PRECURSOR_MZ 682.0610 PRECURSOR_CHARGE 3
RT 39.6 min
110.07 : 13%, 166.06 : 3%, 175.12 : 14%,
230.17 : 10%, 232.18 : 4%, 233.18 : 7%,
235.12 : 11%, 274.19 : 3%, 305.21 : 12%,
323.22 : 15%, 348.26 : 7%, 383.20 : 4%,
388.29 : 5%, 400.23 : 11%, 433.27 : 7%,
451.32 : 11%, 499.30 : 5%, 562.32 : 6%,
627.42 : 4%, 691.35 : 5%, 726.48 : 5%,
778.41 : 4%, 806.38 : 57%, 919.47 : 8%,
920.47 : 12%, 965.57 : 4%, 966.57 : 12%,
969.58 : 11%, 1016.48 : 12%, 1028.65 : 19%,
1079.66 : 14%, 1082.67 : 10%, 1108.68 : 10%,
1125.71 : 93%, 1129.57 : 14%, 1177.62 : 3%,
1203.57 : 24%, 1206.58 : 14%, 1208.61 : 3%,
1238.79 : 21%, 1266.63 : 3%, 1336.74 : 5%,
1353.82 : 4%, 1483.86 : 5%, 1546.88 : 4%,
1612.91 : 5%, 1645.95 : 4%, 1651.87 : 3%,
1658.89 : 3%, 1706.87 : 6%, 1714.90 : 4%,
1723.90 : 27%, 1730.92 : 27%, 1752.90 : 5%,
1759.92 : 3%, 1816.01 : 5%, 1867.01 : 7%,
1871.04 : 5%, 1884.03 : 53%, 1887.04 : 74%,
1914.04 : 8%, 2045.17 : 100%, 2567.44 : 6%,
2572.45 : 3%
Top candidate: [TMTpro]-QEEDIPPK[TMTpro]VPQR (0.99)
Modifications: a TMTpro tag on the N-terminus and a TMTpro tag on K8; Formula: C78[13C]14H152N20[15N]4O27; Theoretical neutral mass: 2043.1610 Da; Matched intensity: 33%; Backbone bonds with an ion: 9 of 11; Residues whose order the peaks leave open: P7-K8, P10-Q11
Ion assignments:
110.07 : 13% <?>, 166.06 : 3% <?>, 175.12 : 14% <y1+>,
230.17 : 10% <?>, 232.18 : 4% <?>, 233.18 : 7% <?>,
235.12 : 11% <?>, 274.19 : 3% <?>, 305.21 : 12% <whole tag>,
323.22 : 15% <?>, 348.26 : 7% <?>, 383.20 : 4% <y3-NH3+>,
388.29 : 5% <?>, 400.23 : 11% <y3+>, 433.27 : 7% <b1+>,
451.32 : 11% <?>, 499.30 : 5% <y4+>, 562.32 : 6% <b2+>,
627.42 : 4% <PPK[TMTpro] internal>, 691.35 : 5% <b3+>, 726.48 : 5% <PPK[TMTpro]V internal>,
778.41 : 4% <?>, 806.38 : 57% <b4+>, 919.47 : 8% <b5+>,
920.47 : 12% <?>, 965.57 : 4% <?>, 966.57 : 12% <?>,
969.58 : 11% <?>, 1016.48 : 12% <?>, 1028.65 : 19% <y6+>,
1079.66 : 14% <?>, 1082.67 : 10% <?>, 1108.68 : 10% <y7-NH3+>,
1125.71 : 93% <y7+>, 1129.57 : 14% <?>, 1177.62 : 3% <?>,
1203.57 : 24% <?>, 1206.58 : 14% <?>, 1208.61 : 3% <?>,
1238.79 : 21% <y8+>, 1266.63 : 3% <?>, 1336.74 : 5% <?>,
1353.82 : 4% <y9+>, 1483.86 : 5% <?>, 1546.88 : 4% <?>,
1612.91 : 5% <?>, 1645.95 : 4% <?>, 1651.87 : 3% <?>,
1658.89 : 3% <?>, 1706.87 : 6% <?>, 1714.90 : 4% <?>,
1723.90 : 27% <?>, 1730.92 : 27% <?>, 1752.90 : 5% <?>,
1759.92 : 3% <?>, 1816.01 : 5% <?>, 1867.01 : 7% <?>,
1871.04 : 5% <?>, 1884.03 : 53% <?>, 1887.04 : 74% <?>,
1914.04 : 8% <?>, 2045.17 : 100% <?>, 2567.44 : 6% <?>,
2572.45 : 3% <?>

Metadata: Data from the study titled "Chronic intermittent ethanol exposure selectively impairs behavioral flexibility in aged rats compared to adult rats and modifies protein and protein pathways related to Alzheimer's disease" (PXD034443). Biological source: Rattus norvegicus. Digestion: trypsin. The mass spectrometer used for acquisition was Q Exactive HF.